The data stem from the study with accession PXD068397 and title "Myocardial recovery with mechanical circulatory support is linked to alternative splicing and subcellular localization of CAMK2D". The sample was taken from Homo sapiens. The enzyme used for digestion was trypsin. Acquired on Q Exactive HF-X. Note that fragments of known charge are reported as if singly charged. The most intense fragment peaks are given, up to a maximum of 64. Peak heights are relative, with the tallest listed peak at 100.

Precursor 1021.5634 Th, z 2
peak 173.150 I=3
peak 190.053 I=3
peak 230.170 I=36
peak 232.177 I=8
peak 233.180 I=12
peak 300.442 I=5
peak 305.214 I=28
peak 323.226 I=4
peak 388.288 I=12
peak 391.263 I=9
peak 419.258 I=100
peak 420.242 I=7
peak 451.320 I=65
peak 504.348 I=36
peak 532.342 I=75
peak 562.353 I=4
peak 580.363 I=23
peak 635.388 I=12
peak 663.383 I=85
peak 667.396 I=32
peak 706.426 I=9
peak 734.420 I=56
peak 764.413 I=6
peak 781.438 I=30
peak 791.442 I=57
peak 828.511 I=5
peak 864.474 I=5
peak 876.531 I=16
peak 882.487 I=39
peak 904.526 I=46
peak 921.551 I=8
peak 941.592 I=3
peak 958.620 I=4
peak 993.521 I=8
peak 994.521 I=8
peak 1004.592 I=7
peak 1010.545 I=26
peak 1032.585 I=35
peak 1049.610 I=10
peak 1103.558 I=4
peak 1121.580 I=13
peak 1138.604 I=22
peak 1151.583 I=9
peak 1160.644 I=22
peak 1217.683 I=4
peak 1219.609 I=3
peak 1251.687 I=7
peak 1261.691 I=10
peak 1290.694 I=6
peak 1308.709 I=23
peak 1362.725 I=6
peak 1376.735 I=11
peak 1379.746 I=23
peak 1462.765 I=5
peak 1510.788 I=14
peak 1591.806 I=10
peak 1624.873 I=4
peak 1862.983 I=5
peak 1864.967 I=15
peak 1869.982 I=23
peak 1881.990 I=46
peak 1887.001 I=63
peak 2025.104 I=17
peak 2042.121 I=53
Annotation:
  305.214 intact tag
  391.263 a1
  419.258 b1
  451.320 y1
  504.348 a2
  532.342 b2
  562.353 y2-H2O
  580.363 y2
  635.388 a3
  663.383 b3
  667.396 y3
  706.426 a4
  734.420 b4
  764.413 y4-NH3
  781.438 y4
  791.442 b5
  864.474 y5-H2O
  876.531 a6
  882.487 y5
  904.526 b6
  993.521 y6-NH3
  994.521 y6-NH3 13C
  1004.592 a7
  1010.545 y6
  1032.585 b7
  1121.580 y7-NH3
  1138.604 y7
  1160.644 b8
  1251.687 y8
  1261.691 b9
  1290.694 y9-H2O
  1308.709 y9
  1362.725 y10-NH3
  1379.746 y10
  1462.765 b11
  1510.788 y11
  1591.806 b12
  2042.121 precursor
Peptide candidates:
* (tmtpro)-NIMAGLQQTNSEK(tmtpro) | confident, 99%
Modifications: a TMTpro tag on the N-terminus and a TMTpro tag on K13
Molecular formula: C74[13C]14H150N20[15N]4O28S
Error: -0.0 ppm
Matched intensity: 76%
Bond coverage: 12 of 12
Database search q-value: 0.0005
Neutral mass: 2041.112 Da
Order not fixed by the main ion series: none